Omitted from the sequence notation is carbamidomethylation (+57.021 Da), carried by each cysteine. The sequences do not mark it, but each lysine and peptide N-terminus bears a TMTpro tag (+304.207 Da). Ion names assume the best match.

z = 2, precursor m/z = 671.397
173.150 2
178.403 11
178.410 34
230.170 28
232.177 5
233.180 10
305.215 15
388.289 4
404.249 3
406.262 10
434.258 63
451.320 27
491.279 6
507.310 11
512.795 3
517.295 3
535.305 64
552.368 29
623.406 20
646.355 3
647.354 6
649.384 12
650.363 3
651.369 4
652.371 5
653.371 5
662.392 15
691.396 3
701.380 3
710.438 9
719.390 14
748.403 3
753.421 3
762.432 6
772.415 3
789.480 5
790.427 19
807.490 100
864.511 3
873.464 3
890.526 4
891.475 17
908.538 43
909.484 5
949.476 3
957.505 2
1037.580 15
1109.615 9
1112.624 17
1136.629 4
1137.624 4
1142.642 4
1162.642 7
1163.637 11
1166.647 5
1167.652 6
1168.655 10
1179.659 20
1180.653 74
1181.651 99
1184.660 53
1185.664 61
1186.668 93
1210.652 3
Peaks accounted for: [(451.320, "y1 +K"), (552.368, "y2 +T"), (623.406, "y3 +A"), (710.438, "y4 +S"), (807.490, "y5 +P"), (404.249, "y5^2"), (908.538, "y6 +T"), (434.258, "b1 +E"), (535.305, "b2 +T"), (719.390, "b4 +PS"), (790.427, "b5 +A"), (891.475, "b6 +T"), (789.480, "y5-H2O"), (890.526, "y6-H2O"), (517.295, "b2-H2O"), (701.380, "b4-H2O"), (772.415, "b5-H2O"), (873.464, "b6-H2O"), (406.262, "a1"), (507.310, "a2"), (691.396, "a4"), (762.432, "a5"), (662.392, "precursor-H2O^2"), (305.215, "tag ion")]
Matches:
#1 ETPSATK 99%
Mods: only the fixed ones
Molecular formula: C46[13C]14H102N10[15N]4O19
Monoisotopic mass: 1340.7797 Da
Matched intensity: 43%
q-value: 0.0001
Protein: DNA mismatch repair protein Msh6 (MSH6, P52701)
Location: 318-324
Organism: Homo sapiens
Observed mass: 1340.779 Da
Stretches of unproven order: none

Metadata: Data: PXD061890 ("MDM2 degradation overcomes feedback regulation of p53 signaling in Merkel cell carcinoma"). Organism: Homo sapiens. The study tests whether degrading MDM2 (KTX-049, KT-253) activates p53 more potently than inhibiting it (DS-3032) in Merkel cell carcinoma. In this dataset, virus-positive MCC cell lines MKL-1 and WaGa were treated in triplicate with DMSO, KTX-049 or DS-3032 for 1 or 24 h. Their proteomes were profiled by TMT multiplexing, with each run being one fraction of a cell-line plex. Digest: trypsin. Fragmentation: HCD; instrument: Orbitrap Fusion Lumos.